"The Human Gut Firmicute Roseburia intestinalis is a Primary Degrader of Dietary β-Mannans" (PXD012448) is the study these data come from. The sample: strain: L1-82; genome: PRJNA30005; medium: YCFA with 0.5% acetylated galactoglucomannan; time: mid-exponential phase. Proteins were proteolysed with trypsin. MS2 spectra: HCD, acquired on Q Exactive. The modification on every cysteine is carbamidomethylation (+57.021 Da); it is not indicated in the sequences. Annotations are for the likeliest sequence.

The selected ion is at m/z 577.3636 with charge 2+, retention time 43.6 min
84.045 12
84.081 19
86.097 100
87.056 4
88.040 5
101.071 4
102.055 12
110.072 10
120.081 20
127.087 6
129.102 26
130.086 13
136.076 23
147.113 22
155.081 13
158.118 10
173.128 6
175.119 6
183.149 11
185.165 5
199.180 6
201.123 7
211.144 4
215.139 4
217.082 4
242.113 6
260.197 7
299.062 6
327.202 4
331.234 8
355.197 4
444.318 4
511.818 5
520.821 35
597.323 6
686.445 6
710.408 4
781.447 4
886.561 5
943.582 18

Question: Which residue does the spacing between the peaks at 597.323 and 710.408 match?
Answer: The interval measures 113.085 and matches leucine or isoleucine (L/I), residue mass 113.084.

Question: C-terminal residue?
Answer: That is lysine (K).

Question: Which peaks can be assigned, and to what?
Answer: 84.045 imm(E-H2O) | 84.081 imm(K-NH3) | 86.097 imm(L/I) | 102.055 imm(E) | 127.087 int(PG-CO) | 129.102 y1-H2O | 130.086 y1-NH3 | 147.113 y1 | 155.081 int(PG) | 173.128 int(SI-CO) | 183.149 a2 | 201.123 int(SI) | 211.144 b2 | 242.113 int(PGS) | 260.197 y2 | 327.202 a4 | 331.234 y3 | 355.197 b4 | 444.318 y4 | 511.818 y10-H2O²⁺ | 520.821 y10²⁺ | 597.323 b6 | 686.445 y6 | 710.408 b7 | 886.561 y8 | 943.582 y9

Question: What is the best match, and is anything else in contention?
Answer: LPGSIELIALK [0.99]

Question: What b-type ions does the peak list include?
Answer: b2, b4, b6 and b7.

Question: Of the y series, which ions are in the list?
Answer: y1, y2, y3, y4, y6, y8, y9 and y10.

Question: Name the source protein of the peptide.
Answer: Methylthioribose-1-phosphate isomerase (mtnA, A0AAQ2UEX2), residues 37 to 47.

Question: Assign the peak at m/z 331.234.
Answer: m/z: 331.234 | Ion: y3 | Description: the last 3 residues (ALK), charge 1+